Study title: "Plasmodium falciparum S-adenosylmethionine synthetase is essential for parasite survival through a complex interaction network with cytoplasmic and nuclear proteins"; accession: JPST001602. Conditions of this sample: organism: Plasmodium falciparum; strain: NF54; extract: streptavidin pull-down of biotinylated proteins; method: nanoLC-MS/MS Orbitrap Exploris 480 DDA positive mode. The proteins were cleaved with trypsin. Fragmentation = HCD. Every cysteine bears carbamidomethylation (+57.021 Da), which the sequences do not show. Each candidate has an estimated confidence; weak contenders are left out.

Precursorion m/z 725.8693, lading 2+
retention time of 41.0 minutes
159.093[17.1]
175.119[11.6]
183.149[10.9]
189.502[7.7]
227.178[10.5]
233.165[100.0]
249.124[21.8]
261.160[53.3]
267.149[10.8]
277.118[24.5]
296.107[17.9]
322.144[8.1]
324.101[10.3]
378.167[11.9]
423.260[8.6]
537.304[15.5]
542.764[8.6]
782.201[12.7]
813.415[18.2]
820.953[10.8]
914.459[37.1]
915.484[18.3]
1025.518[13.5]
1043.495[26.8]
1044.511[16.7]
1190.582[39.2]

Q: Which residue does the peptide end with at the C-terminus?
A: K, that is, lysine.

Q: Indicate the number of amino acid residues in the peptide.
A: 11 amino acid residues.

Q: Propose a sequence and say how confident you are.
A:
1. LFFETFENYIK 99%

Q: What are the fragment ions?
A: a(2) at 233.165; int TF at 249.124; b(2) at 261.160; int FE at 277.118; int FET at 378.167; y(3) at 423.260; y(4) at 537.304; y(6) at 813.415; y(7) at 914.459; y(9) at 1190.582

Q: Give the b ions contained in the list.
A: b2.

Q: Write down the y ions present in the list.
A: y3, y4, y6, y7 and y9.